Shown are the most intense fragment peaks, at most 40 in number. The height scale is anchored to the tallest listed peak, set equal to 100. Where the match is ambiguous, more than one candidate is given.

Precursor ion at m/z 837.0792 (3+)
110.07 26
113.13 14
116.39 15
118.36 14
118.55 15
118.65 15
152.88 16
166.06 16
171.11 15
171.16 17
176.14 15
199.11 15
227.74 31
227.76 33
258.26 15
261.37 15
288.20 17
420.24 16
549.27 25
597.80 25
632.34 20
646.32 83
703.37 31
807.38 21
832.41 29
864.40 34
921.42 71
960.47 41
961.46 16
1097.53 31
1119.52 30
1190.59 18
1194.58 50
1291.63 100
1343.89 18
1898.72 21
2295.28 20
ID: (tmtpro)-DESGGGGGPTVPPHQEAASGELR (high)
Mods: a TMTpro tag on the N-terminus
Precursor error: -0.3 ppm
Backbone bonds with an ion: 13 of 22
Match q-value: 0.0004
From protein: 7SK snRNA methylphosphate capping enzyme (MEPCE, Q7L2J0)
Taxon: Homo sapiens
Order taken from the database: E2-G6, P9-T10, A18-E21, L22-R23
Peak assignments:
| m/z | ion |
|---|---|
| 288.20 | y2 |
| 632.34 | y6 |
| 703.37 | y7 |
| 832.41 | y8 |
| 960.47 | y9 |
| 1097.53 | y10 |
| 549.27 | y10 2+ |
| 1194.58 | y11 |
| 597.80 | y11 2+ |
| 1291.63 | y12 |
| 646.32 | y12 2+ |
| 420.24 | b1 |
| 807.38 | b6 |
| 864.40 | b7 |
| 921.42 | b8 |
| 1119.52 | b10 |
| 171.11 | int(PT-CO) |
| 199.11 | int(PT) |
| 110.07 | imm(H) |

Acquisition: The sample was prepared from Homo sapiens. Experimental condition: material: cells. Proteins were proteolysed with trypsin. Which fragmentation method? HCD.